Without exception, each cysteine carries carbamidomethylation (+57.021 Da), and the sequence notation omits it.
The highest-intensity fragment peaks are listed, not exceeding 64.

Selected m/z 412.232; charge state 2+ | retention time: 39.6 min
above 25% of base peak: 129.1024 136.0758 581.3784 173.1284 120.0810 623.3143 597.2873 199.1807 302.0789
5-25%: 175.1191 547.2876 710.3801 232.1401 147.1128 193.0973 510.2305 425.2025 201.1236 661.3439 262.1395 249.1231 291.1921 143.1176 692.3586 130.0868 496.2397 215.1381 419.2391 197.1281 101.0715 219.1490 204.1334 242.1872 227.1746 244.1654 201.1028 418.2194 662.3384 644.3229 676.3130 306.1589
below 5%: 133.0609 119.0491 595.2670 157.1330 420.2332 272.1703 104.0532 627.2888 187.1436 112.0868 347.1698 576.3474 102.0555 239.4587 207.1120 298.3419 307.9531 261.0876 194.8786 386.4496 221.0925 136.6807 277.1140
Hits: {"ILTAYDK": "99%"}
Elemental formula: C38H62N8O12
Backbone bonds with an ion: 5 of 6
Protein match: L,D-TPase catalytic domain-containing protein (BSQ49_08500, A0A3Q8CAP7)
Position in protein: 169-175
Species: Liquorilactobacillus hordei
Measured neutral mass: 822.449 Da
Order taken from the database: none
Fragment ions:
147.1128,y1
262.1395,y2
425.2025,y3
496.2397,y4
597.2873,y5
227.1746,b2
129.1024,y1-18
130.0868,y1-17
692.3586,y6-18
199.1807,a2
136.0758,imm(Y)

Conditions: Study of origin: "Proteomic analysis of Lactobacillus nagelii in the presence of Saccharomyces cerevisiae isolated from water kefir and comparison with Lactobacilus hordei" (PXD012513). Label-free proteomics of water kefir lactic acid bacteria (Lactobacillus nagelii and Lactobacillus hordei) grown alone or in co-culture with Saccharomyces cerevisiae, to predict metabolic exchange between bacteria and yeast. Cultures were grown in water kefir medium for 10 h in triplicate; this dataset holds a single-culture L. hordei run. Sample conditions: organism: Liquorilactobacillus hordei; strain: TMW 1.1822; material: whole culture cells; treatment: none (single culture); time: 10 hour; medium: water kefir medium. Cleaved with trypsin. For these measurements the instrument was Q Exactive HF and fragmentation was done by HCD.